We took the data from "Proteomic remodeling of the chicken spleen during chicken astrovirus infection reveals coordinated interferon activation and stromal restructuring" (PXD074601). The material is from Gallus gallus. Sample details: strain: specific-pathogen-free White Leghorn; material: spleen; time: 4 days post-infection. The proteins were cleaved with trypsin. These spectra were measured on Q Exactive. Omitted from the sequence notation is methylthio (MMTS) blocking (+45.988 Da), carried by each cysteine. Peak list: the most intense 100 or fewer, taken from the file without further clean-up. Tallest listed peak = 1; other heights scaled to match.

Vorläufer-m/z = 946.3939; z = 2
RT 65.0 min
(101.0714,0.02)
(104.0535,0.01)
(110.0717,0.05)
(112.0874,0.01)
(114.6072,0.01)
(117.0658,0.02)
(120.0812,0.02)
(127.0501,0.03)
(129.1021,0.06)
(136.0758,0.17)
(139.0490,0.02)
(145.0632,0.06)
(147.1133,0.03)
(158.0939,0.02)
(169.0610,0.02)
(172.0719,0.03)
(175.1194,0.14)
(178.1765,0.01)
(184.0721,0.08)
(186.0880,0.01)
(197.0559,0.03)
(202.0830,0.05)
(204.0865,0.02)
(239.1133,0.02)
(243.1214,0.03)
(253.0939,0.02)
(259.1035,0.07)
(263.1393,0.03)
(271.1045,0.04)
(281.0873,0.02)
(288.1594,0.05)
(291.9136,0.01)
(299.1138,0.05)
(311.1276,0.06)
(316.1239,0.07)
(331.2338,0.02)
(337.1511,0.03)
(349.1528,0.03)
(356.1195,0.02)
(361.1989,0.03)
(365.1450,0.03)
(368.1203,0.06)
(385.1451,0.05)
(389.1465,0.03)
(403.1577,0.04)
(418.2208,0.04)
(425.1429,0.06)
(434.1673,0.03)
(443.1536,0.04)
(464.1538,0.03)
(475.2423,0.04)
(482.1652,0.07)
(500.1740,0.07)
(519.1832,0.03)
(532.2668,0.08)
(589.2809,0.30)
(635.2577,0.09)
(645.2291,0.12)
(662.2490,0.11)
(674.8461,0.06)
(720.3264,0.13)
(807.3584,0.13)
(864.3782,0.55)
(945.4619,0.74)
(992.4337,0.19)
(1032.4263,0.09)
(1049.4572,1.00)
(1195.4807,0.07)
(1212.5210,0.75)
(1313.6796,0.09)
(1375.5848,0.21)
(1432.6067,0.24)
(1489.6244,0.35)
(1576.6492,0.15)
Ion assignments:
y1 175.12
y2 361.20
y3 418.22
y4 475.24
y5 532.27
y6 589.28
y7 720.33
y8 807.36
y9 864.38
y10 992.43
y11 1049.46
y12 1212.52
y13 1375.58
y14 1432.61
y15 1489.62
y16 1576.65
b2 145.06
b3 202.08
b4 316.12
b5 403.16
y1-NH3 158.09
y11-NH3 1032.43
b2-H2O 127.05
b3-H2O 184.07
b5-H2O 385.15
b6-NH3 443.15
b7-NH3 500.17
b8-H2O 662.25
a2 117.07
internal GN 172.07
internal GQ 186.09
internal SGN 259.10
internal YGQ 349.15
internal SGGY 365.15
imm Q 101.07
imm M 104.05
imm R-NH3 112.09
imm Y 136.08
Matches:
* GSGNSGGYYGQGSMGGGGWR: 99%
PTMs: none
Elemental formula: C78H110N26O28S
Precursor mass error: +1.5 ppm
Cleavages seen: 18 of 19
Order taken from the database: G1-S2